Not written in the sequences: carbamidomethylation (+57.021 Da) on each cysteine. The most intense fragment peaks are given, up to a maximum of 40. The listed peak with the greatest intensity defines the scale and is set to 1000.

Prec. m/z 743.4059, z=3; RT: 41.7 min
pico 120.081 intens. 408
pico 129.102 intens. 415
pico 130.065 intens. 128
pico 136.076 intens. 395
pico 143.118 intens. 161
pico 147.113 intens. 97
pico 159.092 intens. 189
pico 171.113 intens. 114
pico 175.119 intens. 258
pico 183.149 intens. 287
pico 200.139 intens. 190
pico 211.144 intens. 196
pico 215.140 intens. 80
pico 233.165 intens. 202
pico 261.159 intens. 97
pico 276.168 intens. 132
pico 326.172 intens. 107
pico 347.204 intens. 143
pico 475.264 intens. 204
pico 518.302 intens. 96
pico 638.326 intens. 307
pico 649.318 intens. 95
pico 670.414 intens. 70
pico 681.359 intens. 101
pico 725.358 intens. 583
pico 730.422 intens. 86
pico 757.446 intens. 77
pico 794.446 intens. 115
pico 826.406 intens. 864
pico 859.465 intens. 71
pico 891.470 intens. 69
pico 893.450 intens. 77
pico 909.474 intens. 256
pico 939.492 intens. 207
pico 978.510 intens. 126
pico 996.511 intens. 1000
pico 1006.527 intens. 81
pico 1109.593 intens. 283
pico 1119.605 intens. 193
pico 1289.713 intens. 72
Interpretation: IFKEYIDPLLGLTSYQATR (prob. 99%)
PTMs: none | Formula: C104H162N24O30 | Calculated monoisotopic mass: 2227.1889 Da | Matched intensity: 83% | Bond coverage: 16 of 18 | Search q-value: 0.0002 | Measured neutral mass: 2227.196 Da
Explained peaks: 120.081 (immonium F), 136.076 (immonium Y), 143.118 (int(LG-CO)), 171.113 (int(LG)), 175.119 (y1), 183.149 (int(PL-CO)), 211.144 (int(PL)), 215.140 (int(LT)), 233.165 (a2), 261.159 (b2), 276.168 (y2), 326.172 (int(IDP)), 347.204 (y3), 475.264 (y4), 518.302 (b4), 638.326 (y5), 681.359 (b5), 725.358 (y6), 794.446 (b6), 826.406 (y7), 891.470 (b7-H2O), 909.474 (b7), 939.492 (y8), 978.510 (y9-H2O), 996.511 (y9), 1006.527 (b8), 1109.593 (y10), 1119.605 (b9), 1289.713 (b11)

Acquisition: Enzyme: trypsin. The spectra come from Q Exactive HF, and fragmentation was by HCD.